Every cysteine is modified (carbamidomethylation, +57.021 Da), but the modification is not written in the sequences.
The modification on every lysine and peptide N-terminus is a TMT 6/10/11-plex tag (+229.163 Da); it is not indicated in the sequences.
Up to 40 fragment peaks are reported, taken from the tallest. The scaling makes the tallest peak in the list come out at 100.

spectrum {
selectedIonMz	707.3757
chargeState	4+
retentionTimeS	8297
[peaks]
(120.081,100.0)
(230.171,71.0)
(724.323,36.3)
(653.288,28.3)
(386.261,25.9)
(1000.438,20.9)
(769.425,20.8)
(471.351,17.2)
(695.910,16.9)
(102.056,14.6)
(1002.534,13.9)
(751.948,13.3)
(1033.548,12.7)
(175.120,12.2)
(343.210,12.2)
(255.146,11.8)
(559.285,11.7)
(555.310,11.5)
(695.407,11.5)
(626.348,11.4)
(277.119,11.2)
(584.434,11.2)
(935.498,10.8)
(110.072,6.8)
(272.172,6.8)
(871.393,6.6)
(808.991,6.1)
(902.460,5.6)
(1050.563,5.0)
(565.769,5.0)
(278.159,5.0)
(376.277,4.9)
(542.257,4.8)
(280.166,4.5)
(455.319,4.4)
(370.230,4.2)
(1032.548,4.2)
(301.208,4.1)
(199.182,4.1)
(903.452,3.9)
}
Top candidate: AS(+79.97)GQAFELILKPPS(+79.97)PISEAPR (secure, 99%)
Modified residues: phosphorylation on S2 and phosphorylation on S14
Mass error: +7.1 ppm
Bond coverage: 11 of 20
From protein: Stathmin-2 (Stmn2, P55821)
Position in protein: 49-69
Measured neutral mass: 2825.474 Da
Order not shown by the fragments: S2-Q4, L8-K11, P12-S14, P15-I16, S17-E18
Labelled peaks: 102.056 -> imm. E, 120.081 -> imm. F, 175.120 -> y1, 230.171 -> cleaved tag, 255.146 -> y2-NH3, 272.172 -> y2, 277.119 -> int. FE, 301.208 -> b1, 343.210 -> y3, 370.230 -> b2-H3PO4, 455.319 -> int. KP, 471.351 -> int. LK, 542.257 -> y5-NH3, 555.310 -> b4-H3PO4, 559.285 -> y5, 565.769 -> y10++, 584.434 -> int. ILK, 626.348 -> b5-H3PO4, 653.288 -> b4, 695.407 -> y11-H3PO4++, 695.910 -> y11-H3PO4++ M+1, 724.323 -> b5, 751.948 -> y12-H3PO4++, 769.425 -> y7, 871.393 -> b6, 902.460 -> b7-H3PO4, 935.498 -> y9-H3PO4, 1000.438 -> b7, 1032.548 -> y10-H3PO4

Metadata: The sample was obtained from Mus musculus. The sample: method: TMT labelled, phosphopeptide enrichment, LC-MS/MS. The protease used was trypsin. Frag. method: HCD.